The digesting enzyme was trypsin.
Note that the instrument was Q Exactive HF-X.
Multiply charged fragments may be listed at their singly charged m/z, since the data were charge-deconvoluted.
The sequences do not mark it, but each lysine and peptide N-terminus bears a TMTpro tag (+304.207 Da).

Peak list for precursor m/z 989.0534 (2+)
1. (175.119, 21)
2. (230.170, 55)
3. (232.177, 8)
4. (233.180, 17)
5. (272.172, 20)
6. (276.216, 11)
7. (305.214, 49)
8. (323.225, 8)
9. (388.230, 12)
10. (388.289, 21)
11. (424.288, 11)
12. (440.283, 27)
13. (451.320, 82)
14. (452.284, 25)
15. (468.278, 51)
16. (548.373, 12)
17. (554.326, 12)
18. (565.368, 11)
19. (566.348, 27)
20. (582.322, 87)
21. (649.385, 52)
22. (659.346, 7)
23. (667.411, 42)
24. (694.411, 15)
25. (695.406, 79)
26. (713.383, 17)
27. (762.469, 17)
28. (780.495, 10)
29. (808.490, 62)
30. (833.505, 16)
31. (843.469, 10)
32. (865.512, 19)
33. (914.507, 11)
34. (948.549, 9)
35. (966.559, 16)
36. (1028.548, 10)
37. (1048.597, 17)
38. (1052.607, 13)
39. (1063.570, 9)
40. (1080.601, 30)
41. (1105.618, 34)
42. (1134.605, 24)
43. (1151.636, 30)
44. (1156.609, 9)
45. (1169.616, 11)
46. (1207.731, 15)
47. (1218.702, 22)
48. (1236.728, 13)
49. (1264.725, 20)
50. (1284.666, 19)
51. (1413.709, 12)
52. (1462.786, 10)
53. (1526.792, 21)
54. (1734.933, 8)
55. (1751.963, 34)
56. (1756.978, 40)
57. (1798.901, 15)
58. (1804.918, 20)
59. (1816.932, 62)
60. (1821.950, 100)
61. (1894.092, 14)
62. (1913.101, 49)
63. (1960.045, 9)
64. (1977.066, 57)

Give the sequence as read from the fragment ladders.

Precursor record: m/z 989.0534 | charge 2+ | neutral mass 1976.092 Da.

y series, read from the C-terminus, beginning at water plus a proton (19.018):
y1 451.320: +432.302 = K(+304.21)
y2 566.348: +115.028 = D
y3 713.383: +147.035 = M(+15.99)
y 1169.616: +456.233 = an open gap
From the last y ion to the intact peptide (MH+): 807.48 = an open gap

We read the b series from the N-terminus, starting from a proton (1.007):
b1 468.278: +467.271 = Y with the terminal +304.21
b2 582.322: +114.044 = N
b3 695.406: +113.084 = L/I
b4 808.490: +113.084 = L/I
b5 865.512: +57.022 = G
b6 966.559: +101.047 = T
b7 1080.601: +114.042 = N
b8 1151.636: +71.035 = A
b9 1264.725: +113.089 = L/I
b11 1526.792: +262.067 = a gap consistent with D + M(+15.99), or M + M
Gap from the last b ion to MH+ - H2O: 432.30 = K(+304.21)

The peptide matched here is YNILGTNAIM(ox)DK; its mass is calculated as 1976.090 Da. Note that the steps do not separate L from I.

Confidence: 99%
Ions assigned:
451.32: y1
566.35: y2
713.38: y3
1169.62: y8
468.28: b1
582.32: b2
695.41: b3
808.49: b4
865.51: b5
966.56: b6
1080.60: b7
1151.64: b8
1264.73: b9
1526.79: b11
649.39: y3-CH4SO
762.47: y4-CH4SO
833.51: y5-CH4SO
1048.60: y7-CH4SO
1105.62: y8-CH4SO
1218.70: y9-CH4SO
948.55: b6-H2O
1063.57: b7-NH3
1134.61: b8-NH3
1462.79: b11-CH4SO
440.28: a1
554.33: a2
667.41: a3
780.50: a4
1052.61: a7
1236.73: a9
305.21: tag ion